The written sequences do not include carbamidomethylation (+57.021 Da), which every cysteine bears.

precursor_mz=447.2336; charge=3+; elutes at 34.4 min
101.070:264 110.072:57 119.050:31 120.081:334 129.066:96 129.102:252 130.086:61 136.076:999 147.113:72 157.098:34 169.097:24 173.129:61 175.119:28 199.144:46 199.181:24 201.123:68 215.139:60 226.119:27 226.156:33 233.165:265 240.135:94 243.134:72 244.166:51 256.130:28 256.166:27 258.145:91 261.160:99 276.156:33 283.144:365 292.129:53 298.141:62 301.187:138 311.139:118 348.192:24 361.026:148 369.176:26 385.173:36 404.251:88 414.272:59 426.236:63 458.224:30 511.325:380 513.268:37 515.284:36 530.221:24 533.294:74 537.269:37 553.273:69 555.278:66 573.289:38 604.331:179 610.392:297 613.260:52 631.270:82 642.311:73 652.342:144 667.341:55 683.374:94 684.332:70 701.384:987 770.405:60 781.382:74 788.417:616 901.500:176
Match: GAYFLSPAEKEK (99%)
PTMs: none
Elemental formula: C62H94N14O19
Calculated mass: 1338.6820 Da
Mass error: -2.2 ppm
Matched intensity: 71%
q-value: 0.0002
Protein match: Aldehyde-alcohol dehydrogenase (adhE, A0A0B7H3C5)
Position in protein: 270-281
Measured neutral mass: 1338.679 Da
Order taken from the database: G1-A2
Peak assignments:
101.070 264 a2
110.072 57 unknown
119.050 31 unknown
120.081 334 Imm-F
129.066 96 b2
129.102 252 y1-H2O
130.086 61 y1-NH3
136.076 999 Imm-Y
147.113 72 y1
157.098 34 unknown
169.097 24 internal PA
173.129 61 internal LS-CO
175.119 28 unknown
199.144 46 unknown
199.181 24 unknown
201.123 68 internal LS
215.139 60 unknown
226.119 27 unknown
226.156 33 unknown
233.165 265 internal FL-CO
240.135 94 unknown
243.134 72 unknown
244.166 51 unknown
256.130 28 internal SPA
256.166 27 unknown
258.145 91 y2-H2O
261.160 99 internal FL
276.156 33 y2
283.144 365 internal YF-CO
292.129 53 b3
298.141 62 internal PAE
301.187 138 unknown
311.139 118 internal YF
348.192 24 internal FLS
361.026 148 unknown
369.176 26 unknown
385.173 36 internal SPAE
404.251 88 y3
414.272 59 unknown
426.236 63 internal PAEK
458.224 30 internal AEKE
511.325 380 unknown
513.268 37 unknown
515.284 36 y4-H2O
530.221 24 unknown
533.294 74 y4
537.269 37 unknown
553.273 69 unknown
555.278 66 internal PAEKE
573.289 38 unknown
604.331 179 y5
610.392 297 unknown
613.260 52 unknown
631.270 82 unknown
642.311 73 unknown
652.342 144 unknown
667.341 55 unknown
683.374 94 y6-H2O
684.332 70 unknown
701.384 987 y6
770.405 60 y7-H2O
781.382 74 unknown
788.417 616 y7
901.500 176 y8

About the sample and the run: Experimental condition: organism: Treponema phagedenis; material: cell pellet. Digestion enzyme: trypsin. The mass spectrometer used for acquisition was Q Exactive.